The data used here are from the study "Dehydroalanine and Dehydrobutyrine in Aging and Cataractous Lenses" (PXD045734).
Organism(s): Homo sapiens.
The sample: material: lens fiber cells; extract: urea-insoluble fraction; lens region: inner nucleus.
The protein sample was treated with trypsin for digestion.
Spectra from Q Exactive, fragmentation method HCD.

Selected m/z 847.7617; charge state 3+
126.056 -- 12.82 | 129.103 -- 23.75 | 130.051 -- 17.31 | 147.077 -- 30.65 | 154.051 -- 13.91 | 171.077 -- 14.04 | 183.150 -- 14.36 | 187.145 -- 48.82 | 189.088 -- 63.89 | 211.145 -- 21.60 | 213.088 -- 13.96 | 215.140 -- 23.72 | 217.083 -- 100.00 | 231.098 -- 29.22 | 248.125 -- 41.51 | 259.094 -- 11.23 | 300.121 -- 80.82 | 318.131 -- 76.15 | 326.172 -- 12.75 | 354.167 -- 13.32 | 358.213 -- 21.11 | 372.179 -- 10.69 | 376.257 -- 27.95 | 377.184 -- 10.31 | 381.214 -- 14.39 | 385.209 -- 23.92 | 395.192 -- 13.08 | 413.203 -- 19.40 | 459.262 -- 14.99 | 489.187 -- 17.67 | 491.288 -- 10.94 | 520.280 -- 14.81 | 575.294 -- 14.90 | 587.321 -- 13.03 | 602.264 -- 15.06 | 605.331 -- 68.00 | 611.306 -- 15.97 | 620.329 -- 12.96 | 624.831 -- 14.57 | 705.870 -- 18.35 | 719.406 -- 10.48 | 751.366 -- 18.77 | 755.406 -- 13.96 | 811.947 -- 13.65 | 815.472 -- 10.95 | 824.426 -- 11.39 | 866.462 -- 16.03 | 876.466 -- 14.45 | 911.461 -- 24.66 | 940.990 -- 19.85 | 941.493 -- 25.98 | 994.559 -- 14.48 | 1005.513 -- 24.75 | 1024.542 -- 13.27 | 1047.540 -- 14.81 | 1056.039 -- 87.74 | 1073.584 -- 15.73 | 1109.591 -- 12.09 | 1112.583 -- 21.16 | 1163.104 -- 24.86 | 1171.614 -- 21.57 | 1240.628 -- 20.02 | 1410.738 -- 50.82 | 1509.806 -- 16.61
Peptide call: SETITEEELVGLMN(+0.98)KFVEDTKK
Reliability: 0.99
Competing matches: -
Modified residues: deamidation on N14
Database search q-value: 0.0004
Protein's organism: Homo sapiens
Matched peaks:
129.103 → y1-H2O
187.145 → internal TI-CO
189.088 → a2
213.088 → internal ET-H2O
215.140 → internal TI
217.083 → b2
231.098 → internal ET
259.094 → internal EE
300.121 → b3-H2O
318.131 → b3
354.167 → internal EEL-H2O
372.179 → internal EEL
376.257 → y3
413.203 → b4-H2O
489.187 → internal TEEE
491.288 → y4
620.329 → y5
705.870 → y12(2+)
755.406 → y13(2+)
811.947 → y14(2+)
866.462 → y7
876.466 → y15(2+)
940.990 → y16(2+)
941.493 → y16(2+) iso1
994.559 → y8
1005.513 → y17(2+)
1056.039 → y18(2+)
1109.591 → y9
1112.583 → y19(2+)
1163.104 → y20(2+)
1240.628 → y10
1410.738 → y12
1509.806 → y13